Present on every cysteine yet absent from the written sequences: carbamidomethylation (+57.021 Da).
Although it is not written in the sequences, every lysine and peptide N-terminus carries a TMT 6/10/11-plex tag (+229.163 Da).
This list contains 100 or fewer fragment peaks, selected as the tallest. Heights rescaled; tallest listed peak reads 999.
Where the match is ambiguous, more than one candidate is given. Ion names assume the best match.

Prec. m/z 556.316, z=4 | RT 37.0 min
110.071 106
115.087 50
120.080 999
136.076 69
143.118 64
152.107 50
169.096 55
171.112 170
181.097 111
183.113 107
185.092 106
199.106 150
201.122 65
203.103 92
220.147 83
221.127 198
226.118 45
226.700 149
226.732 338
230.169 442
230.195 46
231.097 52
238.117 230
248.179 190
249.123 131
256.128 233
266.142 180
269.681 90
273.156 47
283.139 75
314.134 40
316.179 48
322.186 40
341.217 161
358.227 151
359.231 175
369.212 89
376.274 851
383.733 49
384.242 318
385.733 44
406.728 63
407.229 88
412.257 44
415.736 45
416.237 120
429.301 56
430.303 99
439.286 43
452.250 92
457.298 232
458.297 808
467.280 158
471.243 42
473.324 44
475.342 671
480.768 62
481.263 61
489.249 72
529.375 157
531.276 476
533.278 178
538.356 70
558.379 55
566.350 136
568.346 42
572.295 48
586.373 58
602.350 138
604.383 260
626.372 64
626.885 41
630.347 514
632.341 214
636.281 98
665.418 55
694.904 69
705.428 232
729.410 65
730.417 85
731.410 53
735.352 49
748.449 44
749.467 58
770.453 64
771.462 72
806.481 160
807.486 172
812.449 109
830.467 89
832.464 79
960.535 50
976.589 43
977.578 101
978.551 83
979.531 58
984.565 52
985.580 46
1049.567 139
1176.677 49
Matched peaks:
- y1, 376.27
- y2, 475.34
- y3, 604.38
- y4, 705.43
- y5, 806.48
- y7, 976.59
- b2, 384.24
- b3, 531.28
- b4, 630.35
- b5, 729.41
- b6, 830.47
- y3-H2O, 586.37
- b3-CH4SO, 467.28
- b4-CH4SO, 566.35
- b5-CH4SO, 665.42
- b6-H2O, 812.45
- b8-CH4SO, 984.57
- a4, 602.35
- int PTG-H2O, 238.12
- int PTG, 256.13
- int PTGL, 369.21
- immonium F, 120.08
- cleaved tag, 230.17
- b8-CH4SO iso1, 985.58
Top candidate: PGM(ox)VVTFAPTGLTTEVK
ID confidence: secure, 98%
Formula: C95[13C]8H170N20[15N]2O29S
Explained intensity: 46%
Cleavages seen: 11 of 16
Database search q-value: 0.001
Measured neutral mass: 2221.235 Da

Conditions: The sample analysed here came from Arabidopsis thaliana. Whole 9-day-old seedlings treated 12 h with 5 µg/mL tunicamycin or untreated; urea lysis, TCA precipitation, trypsin digestion, TMT labelling, high-pH reverse-phase fractionation, nanoLC-MS/MS on Q Exactive Plus. Sample details: material: whole seedlings. Peptides were produced with trypsin as the protease. Peptide fragmentation: HCD.